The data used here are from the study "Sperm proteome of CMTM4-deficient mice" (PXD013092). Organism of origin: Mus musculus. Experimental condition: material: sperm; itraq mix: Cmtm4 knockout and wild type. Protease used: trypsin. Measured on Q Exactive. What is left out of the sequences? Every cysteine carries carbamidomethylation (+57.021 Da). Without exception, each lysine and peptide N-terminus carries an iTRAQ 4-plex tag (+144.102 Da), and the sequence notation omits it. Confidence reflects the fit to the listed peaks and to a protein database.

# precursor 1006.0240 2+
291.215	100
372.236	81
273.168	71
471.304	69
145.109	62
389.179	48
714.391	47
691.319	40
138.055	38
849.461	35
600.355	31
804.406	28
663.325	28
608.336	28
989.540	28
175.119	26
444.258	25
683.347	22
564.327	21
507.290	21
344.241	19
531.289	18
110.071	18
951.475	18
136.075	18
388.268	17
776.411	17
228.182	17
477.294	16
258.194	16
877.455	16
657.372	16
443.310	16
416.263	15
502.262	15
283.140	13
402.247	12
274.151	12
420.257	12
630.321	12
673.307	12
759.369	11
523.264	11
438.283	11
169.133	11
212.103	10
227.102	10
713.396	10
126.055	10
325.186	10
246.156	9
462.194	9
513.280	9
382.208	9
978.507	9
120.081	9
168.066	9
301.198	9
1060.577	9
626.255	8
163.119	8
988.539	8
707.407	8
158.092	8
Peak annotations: 120.081 = Imm-F | 145.109 = cleaved tag | 258.194 = b1 | 283.140 = int. PAN | 291.215 = y1 | 382.208 = int. PANV | 402.247 = y2-H2O | 416.263 = a3 | 420.257 = y2 | 444.258 = b3 | 507.290 = y3 | 513.280 = b4-H2O | 531.289 = b4 | 608.336 = y4 | 663.325 = a5 | 673.307 = b5-H2O | 691.319 = b5 | 707.407 = y5 | 776.411 = a6 | 804.406 = b6 | 951.475 = b7 | 989.540 = y8 | 1060.577 = y9
Plausible peptides:
1. LGESCIFAPANVTSEK - 0.99
Mods: only the fixed ones; Calculated monoisotopic mass: 2010.0336 Da; Bonds covered: 12 of 15; Taxon: Mus musculus; Order taken from the database: G2-E3, P9-N11